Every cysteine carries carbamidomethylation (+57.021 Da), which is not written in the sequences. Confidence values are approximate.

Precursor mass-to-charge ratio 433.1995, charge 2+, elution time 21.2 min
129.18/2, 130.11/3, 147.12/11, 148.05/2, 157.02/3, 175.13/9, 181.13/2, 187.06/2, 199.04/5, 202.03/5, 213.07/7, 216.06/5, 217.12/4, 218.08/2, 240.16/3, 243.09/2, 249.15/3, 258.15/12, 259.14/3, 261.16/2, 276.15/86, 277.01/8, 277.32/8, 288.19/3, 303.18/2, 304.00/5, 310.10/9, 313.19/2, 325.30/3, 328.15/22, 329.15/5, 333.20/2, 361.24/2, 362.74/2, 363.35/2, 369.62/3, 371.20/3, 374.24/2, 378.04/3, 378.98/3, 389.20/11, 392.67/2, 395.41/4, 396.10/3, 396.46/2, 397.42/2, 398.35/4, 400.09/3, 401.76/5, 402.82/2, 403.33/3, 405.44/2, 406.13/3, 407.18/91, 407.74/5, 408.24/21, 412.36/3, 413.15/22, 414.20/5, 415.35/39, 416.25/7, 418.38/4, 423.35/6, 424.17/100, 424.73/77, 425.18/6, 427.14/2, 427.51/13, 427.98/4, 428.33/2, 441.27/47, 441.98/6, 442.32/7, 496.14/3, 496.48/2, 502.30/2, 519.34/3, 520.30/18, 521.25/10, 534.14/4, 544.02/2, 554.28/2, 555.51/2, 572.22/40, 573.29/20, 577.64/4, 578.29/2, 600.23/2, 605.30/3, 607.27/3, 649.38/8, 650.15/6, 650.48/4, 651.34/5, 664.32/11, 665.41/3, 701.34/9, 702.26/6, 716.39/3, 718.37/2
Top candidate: ESELMEK
Estimated confidence: firm
Calculated mass: 864.3899 Da
Intensity explained: 51%
Bond coverage: 5 of 6
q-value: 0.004
Protein: Glutamate synthase [NADH] (AB1Y20_018047, A0AB34JQM8)
Neutral mass: 864.384 Da
Residues whose order the peaks leave open: E1-S2
Interpreted peaks:
130.11 y1-17
147.12 y1
199.04 b2-18
258.15 y2-18
276.15 y2
328.15 b3-18
389.20 y3-18
407.18 y3
424.17 precursor-18^2+
441.27 b4-18
502.30 y4-18
520.30 y4
572.22 b5-18
573.29 b5-18 iso1
649.38 y5
701.34 b6-18
718.37 y6-18

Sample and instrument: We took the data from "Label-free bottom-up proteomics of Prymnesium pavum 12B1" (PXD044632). Sample organism: Prymnesium parvum. Experimental condition: strain: 12B1; material: lyophilized cell pellet; extract: tryptic peptides (urea/SDS lysate). Digestion: trypsin. Fragmentation: CID; instrument: Orbitrap Fusion. The fragment scans are low resolution (about ±0.5 m/z).